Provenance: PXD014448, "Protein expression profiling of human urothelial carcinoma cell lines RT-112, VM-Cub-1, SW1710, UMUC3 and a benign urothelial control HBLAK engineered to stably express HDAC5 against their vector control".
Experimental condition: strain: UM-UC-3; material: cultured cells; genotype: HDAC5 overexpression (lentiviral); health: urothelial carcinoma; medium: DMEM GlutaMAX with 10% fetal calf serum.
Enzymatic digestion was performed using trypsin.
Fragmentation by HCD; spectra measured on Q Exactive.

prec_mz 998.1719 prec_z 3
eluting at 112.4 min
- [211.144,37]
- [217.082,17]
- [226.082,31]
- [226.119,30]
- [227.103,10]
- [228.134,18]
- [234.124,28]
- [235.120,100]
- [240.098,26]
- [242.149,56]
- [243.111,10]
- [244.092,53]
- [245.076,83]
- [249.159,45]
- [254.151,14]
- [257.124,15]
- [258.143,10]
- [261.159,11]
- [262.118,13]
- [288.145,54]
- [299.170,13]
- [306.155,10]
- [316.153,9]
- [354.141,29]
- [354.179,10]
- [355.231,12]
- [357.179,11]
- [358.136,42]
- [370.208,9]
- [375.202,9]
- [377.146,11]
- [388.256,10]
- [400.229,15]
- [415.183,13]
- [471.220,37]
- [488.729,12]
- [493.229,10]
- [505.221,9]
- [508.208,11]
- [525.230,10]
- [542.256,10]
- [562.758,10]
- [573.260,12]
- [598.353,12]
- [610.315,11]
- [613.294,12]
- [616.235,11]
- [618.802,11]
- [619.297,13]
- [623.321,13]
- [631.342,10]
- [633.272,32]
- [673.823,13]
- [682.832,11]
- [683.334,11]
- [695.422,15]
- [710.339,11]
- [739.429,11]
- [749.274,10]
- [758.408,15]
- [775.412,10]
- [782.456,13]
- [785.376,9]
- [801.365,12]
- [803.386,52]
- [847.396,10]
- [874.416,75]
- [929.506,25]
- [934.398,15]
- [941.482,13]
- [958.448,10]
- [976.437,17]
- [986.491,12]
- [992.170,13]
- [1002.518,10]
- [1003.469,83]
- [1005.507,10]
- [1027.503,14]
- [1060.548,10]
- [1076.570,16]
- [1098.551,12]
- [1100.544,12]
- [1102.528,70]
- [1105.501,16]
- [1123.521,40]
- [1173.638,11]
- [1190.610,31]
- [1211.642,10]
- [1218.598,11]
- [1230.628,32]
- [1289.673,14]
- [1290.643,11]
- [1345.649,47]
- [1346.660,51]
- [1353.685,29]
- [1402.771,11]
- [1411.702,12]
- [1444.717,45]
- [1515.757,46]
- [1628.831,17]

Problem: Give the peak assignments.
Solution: y6+ = 633.272 | y8+ +GL = 803.386 | y9+ +A = 874.416 | y10+ +E = 1003.469 | y11+ +V = 1102.528 | y12+ +K = 1230.628 | y13+ +D = 1345.649 | y14+ +V = 1444.717 | y15+ +A = 1515.757 | y16+ +L = 1628.831 | b2+ +HP = 235.120 | b3+ +A = 306.155 | b6+ +GQQ = 619.297 | b8+ +LD = 847.396 | b9+ +E = 976.437 | b9++ = 488.729 | b10+ +F = 1123.521 | b11++ +L = 618.802 | b12++ +Q = 682.832 | y3-NH3+ = 415.183 | y8-H2O+ = 785.376 | y10-H2O++ = 493.229 | b3-H2O+ = 288.145 | b9-H2O+ = 958.448 | b10-H2O+ = 1105.501 | b11-H2O+ = 1218.598 | b12-H2O+ = 1346.660 | b12-H2O++ = 673.823 | parent-H2O+++ = 992.170 | int(DE-CO) = 217.082 | int(PAG) = 226.119 | int(GLG) = 228.134 | int(QL) = 242.149 | int(DE) = 245.076 | int(QQ) = 257.124 | int(LGS) = 258.143 | int(FL) = 261.159 | int(AGLG) = 299.170 | int(PAGQ) = 354.179 | int(LQL) = 355.231 | int(QLD) = 357.179 | int(QQL) = 370.208 | b12++ isotope = 683.334

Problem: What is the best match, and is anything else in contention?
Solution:
1) HPAGQQLDEFLQLAVDKVEAGLGSGPC[+57.0215]R (99%)

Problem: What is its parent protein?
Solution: MMS19 nucleotide excision repair protein homolog (MMS19, Q96T76), residues 768 to 795.

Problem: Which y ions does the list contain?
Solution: y6, y8, y9, y10, y11, y12, y13, y14, y15 and y16.

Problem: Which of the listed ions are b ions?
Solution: b2, b3, b6, b8, b9, b10, b11 and b12.